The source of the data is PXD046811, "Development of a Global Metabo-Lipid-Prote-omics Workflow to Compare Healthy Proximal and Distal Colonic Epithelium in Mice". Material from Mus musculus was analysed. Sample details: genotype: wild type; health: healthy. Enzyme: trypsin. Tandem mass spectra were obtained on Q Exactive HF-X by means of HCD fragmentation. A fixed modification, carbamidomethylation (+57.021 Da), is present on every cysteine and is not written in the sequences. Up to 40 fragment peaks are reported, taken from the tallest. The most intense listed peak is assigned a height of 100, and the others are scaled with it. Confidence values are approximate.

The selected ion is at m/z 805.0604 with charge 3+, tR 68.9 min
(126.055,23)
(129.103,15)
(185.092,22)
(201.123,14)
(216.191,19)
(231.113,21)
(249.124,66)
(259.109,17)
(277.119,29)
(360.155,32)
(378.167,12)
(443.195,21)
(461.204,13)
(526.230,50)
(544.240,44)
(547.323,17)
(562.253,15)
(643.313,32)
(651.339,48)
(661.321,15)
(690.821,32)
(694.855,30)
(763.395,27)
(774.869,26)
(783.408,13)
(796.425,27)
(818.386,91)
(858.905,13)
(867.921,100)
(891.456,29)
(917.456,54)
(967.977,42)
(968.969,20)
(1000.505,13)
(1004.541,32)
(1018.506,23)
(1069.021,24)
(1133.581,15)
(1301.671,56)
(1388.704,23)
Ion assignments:
y6+ 547.323
y8+ +TD 763.395
y9+ +Q 891.456
y10+ +L 1004.541
y11+ +E 1133.581
y13+ +PA 1301.671
y13++ 651.339
y14+ +S 1388.704
y14++ 694.855
y15++ +C 774.869
y16++ +S 818.386
y17++ +V 867.921
y18++ +V 917.456
y19++ +T 967.977
y20++ +T 1018.506
y21++ +T 1069.021
b2+ +EF 277.119
b3+ +T 378.167
y1-H2O+ 129.103
b2-H2O+ 259.109
b3-H2O+ 360.155
b4-H2O+ 461.204
b5-H2O+ 562.253
b6-H2O+ 661.321
a2+ 249.124
internal-SP 185.092
internal-TV 201.123
Candidate sequences:
1. EFTTTVVSCSPAELQTDASGGKK - almost certain, 99%
Modified residues: only the fixed ones | Monoisotopic mass: 2412.1479 Da | Share of listed intensity explained: 73% | Bonds covered: 14 of 22 | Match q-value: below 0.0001 | Residues whose order the peaks leave open: E1-F2, P11-A12, T16-D17, A18-K23